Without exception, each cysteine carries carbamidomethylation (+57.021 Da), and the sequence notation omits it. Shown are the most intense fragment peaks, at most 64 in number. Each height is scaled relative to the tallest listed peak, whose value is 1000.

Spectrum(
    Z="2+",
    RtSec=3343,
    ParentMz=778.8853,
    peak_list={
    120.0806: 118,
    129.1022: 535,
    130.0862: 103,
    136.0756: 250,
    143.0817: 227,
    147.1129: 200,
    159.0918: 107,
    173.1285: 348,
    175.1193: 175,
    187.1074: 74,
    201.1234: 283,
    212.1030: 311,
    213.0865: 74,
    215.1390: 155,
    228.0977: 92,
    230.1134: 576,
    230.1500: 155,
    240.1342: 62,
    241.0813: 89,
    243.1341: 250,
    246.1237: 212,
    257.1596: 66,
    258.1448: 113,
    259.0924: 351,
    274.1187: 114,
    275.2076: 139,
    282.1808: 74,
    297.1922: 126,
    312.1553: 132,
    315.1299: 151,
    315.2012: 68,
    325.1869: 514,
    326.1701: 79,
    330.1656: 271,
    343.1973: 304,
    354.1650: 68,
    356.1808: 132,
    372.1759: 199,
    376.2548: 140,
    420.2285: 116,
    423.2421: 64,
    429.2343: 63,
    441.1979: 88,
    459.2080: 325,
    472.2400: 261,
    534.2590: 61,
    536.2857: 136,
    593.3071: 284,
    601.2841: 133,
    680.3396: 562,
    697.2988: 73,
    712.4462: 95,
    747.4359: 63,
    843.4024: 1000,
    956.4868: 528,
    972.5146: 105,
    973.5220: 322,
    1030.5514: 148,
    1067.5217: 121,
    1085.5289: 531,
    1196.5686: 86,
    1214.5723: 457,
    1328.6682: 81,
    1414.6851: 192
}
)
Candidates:
1) (+43.01)-VSLEEIYSGCTKK | 0.99
PTMs: carbamylation on the N-terminus
Precursor error: +0.5 ppm
Cleavages seen: 12 of 12
Protein match: DnaJ homolog subfamily B member 1 (DNAJB1, P25685)
Position in protein: 170-182
Assignments:
  843.4024 y_7
  230.1134 b_2
  680.3396 y_6
  129.1022 y_1-H2O
  1085.5289 y_9
  956.4868 y_8
  325.1869 b_3-H2O
  1214.5723 y_10
  259.0924 internal EE
  173.1285 internal SL-CO
  459.2080 internal SLEE
  212.1030 b_2-H2O
  343.1973 b_3
  593.3071 y_5
  201.1234 internal SL
  330.1656 internal SLE
  472.2400 b_4
  243.1341 internal LE
  136.0756 imm Y
  143.0817 b_1
  147.1129 y_1
  372.1759 internal LEE
  1414.6851 y_12
  215.1390 internal LE-CO
  230.1500 internal TK
  376.2548 y_3
  275.2076 y_2
  536.2857 y_4
  601.2841 b_5
  312.1553 internal SLE-H2O
  1067.5217 y_9-H2O
  130.0862 y_1-NH3
  241.0813 internal EE-H2O
  1196.5686 y_10-H2O
  315.2012 a_3
  354.1650 internal LEE-H2O
  534.2590 y_9-H2O^2+

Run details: The origin of the sample is Homo sapiens. The sample: clinical group: histologically normal; time: fetal; material: ovary; extract: basic reversed-phase peptide fractionation; method: basic reversed-phase fractionation, LTQ Orbitrap Elite; fraction: 24. Protein digestion was performed with trypsin. Method used for fragmentation: HCD.